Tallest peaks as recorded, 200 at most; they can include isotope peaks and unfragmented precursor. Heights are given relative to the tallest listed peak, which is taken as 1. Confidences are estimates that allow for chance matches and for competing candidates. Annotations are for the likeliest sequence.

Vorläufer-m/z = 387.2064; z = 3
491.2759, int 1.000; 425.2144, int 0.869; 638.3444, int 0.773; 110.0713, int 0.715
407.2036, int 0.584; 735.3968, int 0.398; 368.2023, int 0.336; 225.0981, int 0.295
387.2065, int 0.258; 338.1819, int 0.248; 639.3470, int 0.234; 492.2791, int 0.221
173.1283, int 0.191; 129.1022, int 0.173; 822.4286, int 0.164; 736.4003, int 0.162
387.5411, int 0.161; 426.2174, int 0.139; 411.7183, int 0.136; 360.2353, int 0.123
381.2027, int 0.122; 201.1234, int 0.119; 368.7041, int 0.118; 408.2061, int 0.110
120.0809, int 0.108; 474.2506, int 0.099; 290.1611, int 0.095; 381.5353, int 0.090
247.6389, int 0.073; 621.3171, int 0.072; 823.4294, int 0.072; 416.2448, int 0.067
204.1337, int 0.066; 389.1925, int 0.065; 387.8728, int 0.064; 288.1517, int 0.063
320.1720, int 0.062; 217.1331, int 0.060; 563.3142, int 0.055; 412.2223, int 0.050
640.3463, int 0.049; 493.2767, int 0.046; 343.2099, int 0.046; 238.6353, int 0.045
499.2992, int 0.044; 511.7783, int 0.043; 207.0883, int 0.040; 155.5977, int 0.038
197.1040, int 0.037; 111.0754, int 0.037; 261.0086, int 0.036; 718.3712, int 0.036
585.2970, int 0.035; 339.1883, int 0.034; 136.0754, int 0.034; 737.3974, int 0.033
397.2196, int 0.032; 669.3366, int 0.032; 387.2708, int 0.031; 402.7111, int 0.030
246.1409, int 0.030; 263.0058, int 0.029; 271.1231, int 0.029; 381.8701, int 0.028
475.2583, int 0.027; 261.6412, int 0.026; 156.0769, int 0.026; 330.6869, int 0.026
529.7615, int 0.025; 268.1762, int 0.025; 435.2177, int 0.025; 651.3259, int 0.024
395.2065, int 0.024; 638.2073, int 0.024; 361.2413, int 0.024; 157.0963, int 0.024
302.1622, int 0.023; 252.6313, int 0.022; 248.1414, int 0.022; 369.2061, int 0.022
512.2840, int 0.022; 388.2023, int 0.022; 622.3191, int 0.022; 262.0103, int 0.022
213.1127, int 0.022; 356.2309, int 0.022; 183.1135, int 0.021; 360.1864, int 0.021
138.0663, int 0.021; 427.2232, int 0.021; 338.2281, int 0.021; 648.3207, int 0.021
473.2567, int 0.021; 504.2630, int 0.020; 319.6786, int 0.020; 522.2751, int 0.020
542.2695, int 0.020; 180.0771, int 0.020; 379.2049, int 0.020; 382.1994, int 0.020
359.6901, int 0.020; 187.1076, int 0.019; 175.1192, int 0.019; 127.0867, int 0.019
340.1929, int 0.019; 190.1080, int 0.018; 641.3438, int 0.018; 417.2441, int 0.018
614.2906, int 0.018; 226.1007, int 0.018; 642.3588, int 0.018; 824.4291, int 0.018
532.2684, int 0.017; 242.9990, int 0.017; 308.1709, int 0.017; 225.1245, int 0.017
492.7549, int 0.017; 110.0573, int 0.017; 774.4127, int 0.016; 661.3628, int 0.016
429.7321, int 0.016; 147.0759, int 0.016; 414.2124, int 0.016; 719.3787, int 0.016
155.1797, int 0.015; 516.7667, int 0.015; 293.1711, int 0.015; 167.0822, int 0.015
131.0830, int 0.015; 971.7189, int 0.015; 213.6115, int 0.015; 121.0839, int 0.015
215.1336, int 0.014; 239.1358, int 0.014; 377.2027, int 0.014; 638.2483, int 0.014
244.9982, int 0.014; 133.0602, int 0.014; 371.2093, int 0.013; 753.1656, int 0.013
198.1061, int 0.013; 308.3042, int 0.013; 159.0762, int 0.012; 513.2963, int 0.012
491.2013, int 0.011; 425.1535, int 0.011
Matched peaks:
m/z 110.0713: H immonium
m/z 111.0754: H immonium isotope
m/z 120.0809: F immonium
m/z 121.0839: F immonium isotope
m/z 173.1283: int(SI-CO)
m/z 183.1135: int(SI-H2O)
m/z 187.1076: y2-NH3
m/z 197.1040: a2
m/z 198.1061: a2 isotope
m/z 201.1234: int(SI)
m/z 204.1337: y2
m/z 207.0883: b2-H2O
m/z 213.1127: b4 2+
m/z 225.0981: b2
m/z 226.1007: b2 isotope
m/z 246.1409: y4 2+
m/z 252.6313: b5-H2O 2+
m/z 319.6786: y5 2+
m/z 320.1720: b3-H2O
m/z 338.1819: b3
m/z 339.1883: b3 isotope
m/z 343.2099: y3-NH3
m/z 359.6901: y6-NH3 2+
m/z 360.2353: y3
m/z 361.2413: y3 isotope
m/z 368.2023: y6 2+
m/z 368.7041: y6 2+ isotope
m/z 369.2061: y6 2+ 2nd isotope
m/z 381.2027: parent-H2O 3+
m/z 381.5353: parent-H2O 3+ isotope
m/z 381.8701: parent-H2O 3+ 2nd isotope
m/z 387.2065: parent 3+
m/z 387.5411: parent 3+ isotope
m/z 387.8728: parent 3+ 2nd isotope
m/z 397.2196: a4
m/z 402.7111: y7-H2O 2+
m/z 407.2036: b4-H2O
m/z 408.2061: b4-H2O isotope
m/z 411.7183: y7 2+
m/z 412.2223: y7 2+ isotope
m/z 416.2448: int(MRK)
m/z 417.2441: int(MRK) isotope
m/z 425.2144: b4
m/z 426.2174: b4 isotope
m/z 427.2232: b4 2nd isotope
m/z 435.2177: int(FMR)
m/z 474.2506: y4-NH3
m/z 475.2583: y4-NH3 isotope
m/z 491.2759: y4
m/z 492.2791: y4 isotope
m/z 511.7783: y9 2+
m/z 512.2840: y9 2+ isotope
m/z 532.2684: int(PFMR)
m/z 563.3142: int(FMRK)
m/z 621.3171: y5-NH3
m/z 622.3191: y5-NH3 isotope
m/z 638.3444: y5
m/z 639.3470: y5 isotope
m/z 640.3463: y5 2nd isotope
m/z 641.3438: a6
m/z 651.3259: b6-H2O
m/z 669.3366: b6
m/z 718.3712: y6-NH3
m/z 719.3787: y6-NH3 isotope
m/z 735.3968: y6
m/z 736.4003: y6 isotope
m/z 737.3974: y6 2nd isotope
m/z 822.4286: y7
m/z 823.4294: y7 isotope
m/z 824.4291: y7 2nd isotope
Suggested sequence: HSISPFMRKG, 99%
Calculated monoisotopic mass: 1158.5968 Da; Precursor error: +0.5 ppm; Matched intensity: 82%; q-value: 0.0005; Order not shown by the fragments: K9-G10

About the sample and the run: Species in the dataset: Escherichia coli and Homo sapiens. No protease was added before measurement. The mass spectrometer used was Orbitrap Exploris 480, with HCD as the fragmentation method.